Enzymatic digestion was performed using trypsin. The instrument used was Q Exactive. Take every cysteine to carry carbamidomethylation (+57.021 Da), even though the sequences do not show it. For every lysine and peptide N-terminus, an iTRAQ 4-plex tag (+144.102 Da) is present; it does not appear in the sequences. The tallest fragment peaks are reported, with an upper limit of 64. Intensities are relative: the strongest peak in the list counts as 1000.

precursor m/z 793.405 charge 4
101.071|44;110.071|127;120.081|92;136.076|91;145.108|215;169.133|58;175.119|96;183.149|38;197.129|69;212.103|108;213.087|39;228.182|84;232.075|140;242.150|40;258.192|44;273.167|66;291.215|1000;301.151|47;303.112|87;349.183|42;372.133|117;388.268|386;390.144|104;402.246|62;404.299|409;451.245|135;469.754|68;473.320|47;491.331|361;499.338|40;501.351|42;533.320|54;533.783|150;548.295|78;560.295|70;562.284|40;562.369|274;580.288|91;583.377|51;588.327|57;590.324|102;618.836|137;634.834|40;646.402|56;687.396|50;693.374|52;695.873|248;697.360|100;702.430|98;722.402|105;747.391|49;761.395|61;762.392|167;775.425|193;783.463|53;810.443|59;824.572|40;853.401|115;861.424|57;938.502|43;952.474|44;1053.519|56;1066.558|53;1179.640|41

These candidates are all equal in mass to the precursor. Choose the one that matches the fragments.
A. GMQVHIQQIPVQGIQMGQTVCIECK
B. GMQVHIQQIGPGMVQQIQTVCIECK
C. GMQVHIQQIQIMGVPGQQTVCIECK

Pick B, GMQVHIQQIGPGMVQQIQTVCIECK.

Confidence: confident
Peak identities:
| m/z | ion |
|---|---|
| 101.07 | imm Q |
| 110.07 | imm H |
| 145.11 | cleaved tag |
| 212.10 | int(GPG) |
| 291.22 | y1 |
| 349.18 | b5++ |
| 451.25 | y2 |
| 469.75 | b7++ |
| 533.78 | b8++ |
| 560.30 | b4 |
| 562.28 | y3-H2O |
| 580.29 | y3 |
| 590.32 | b9++ |
| 618.84 | b10++ |
| 693.37 | y4 |
| 695.87 | b12++ |
| 697.36 | b5 |
| 761.40 | b13++ |
| 810.44 | b6 |
| 853.40 | y5 |
| 938.50 | b7 |
| 952.47 | y6 |
| 1053.52 | y7 |
| 1066.56 | b8 |
| 1179.64 | b9 |